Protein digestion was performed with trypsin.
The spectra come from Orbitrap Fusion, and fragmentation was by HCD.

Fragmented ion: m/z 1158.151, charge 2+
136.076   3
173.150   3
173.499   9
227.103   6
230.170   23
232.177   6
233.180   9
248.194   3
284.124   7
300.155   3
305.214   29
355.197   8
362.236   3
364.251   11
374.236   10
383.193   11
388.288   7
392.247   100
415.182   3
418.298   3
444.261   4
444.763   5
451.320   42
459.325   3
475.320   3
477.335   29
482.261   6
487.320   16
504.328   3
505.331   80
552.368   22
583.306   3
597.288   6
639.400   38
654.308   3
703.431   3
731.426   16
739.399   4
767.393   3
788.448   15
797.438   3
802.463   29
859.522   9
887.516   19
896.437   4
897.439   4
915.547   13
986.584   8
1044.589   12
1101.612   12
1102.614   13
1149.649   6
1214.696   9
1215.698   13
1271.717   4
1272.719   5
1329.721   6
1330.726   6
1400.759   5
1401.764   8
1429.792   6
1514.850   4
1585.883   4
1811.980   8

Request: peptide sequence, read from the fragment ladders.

The 2+ precursor ion, m/z 1158.151, has neutral mass 2314.287 Da.

Series: y; read from: C-terminus; start: water plus a proton (19.018):
y1 451.320: +432.302 = K(+304.21)
y2 552.368: +101.048 = T
y3 639.400: +87.032 = S
y4 802.463: +163.063 = Y
y5 915.547: +113.084 = L/I
y6 1044.589: +129.042 = E
y8 1214.696: +170.107 = a gap that may be A + V, or G + L/I (this step gives no order)
y9 1329.721: +115.025 = D
From the last y ion up to MH+: 985.57 = an unread stretch

With a proton (1.007) as the starting point, the b ladder from the N-terminus reads:
b1 392.247: +391.240 = S with the terminal +304.21
b2 505.331: +113.084 = L/I
b4 731.426: +226.095 = a gap that may be E + P (this step gives no order)
b5 788.448: +57.022 = G
b6 887.516: +99.068 = V
b7 986.584: +99.068 = V
b8 1101.612: +115.028 = D
b10 1271.717: +170.105 = a gap that may be A + V, or G + L/I (this step gives no order)
b11 1400.759: +129.042 = E

Result: (+304.21)-SL[226.095]GVVD[170.105]ELYSTK(+304.21), incomplete where a mass is shown. L stands for leucine or isoleucine, which have the same mass.

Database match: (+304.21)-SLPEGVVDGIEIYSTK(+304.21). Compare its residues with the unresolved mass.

226.095 Da is PE, whose residues add up to 226.095.
170.105 Da is GI, whose residues add up to 170.106.
The whole peptide comes to 2314.292 Da, against 2314.287 measured.

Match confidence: very strong
Assigned peaks:
mz,ion
136.076,Y immonium
227.103,int. PE
284.124,int. PEG
300.155,int. GIE
305.214,cleaved tag
364.251,a(1)
383.193,int. PEGV
392.247,b(1)
415.182,int. DGIE
451.320,y(1)
477.335,a(2)
482.261,int. PEGVV
487.320,b(2)-H2O
505.331,b(2)
552.368,y(2)
597.288,int. PEGVVD
639.400,y(3)
703.431,a(4)
731.426,b(4)
788.448,b(5)
802.463,y(4)
859.522,a(6)
887.516,b(6)
915.547,y(5)
986.584,b(7)
1044.589,y(6)
1101.612,b(8)
1102.614,b(8) isotope
1149.649,precursor-NH3^2
1214.696,y(8)
1215.698,y(8) isotope
1271.717,b(10)
1272.719,b(10) isotope
1329.721,y(9)
1330.726,y(9) isotope
1400.759,b(11)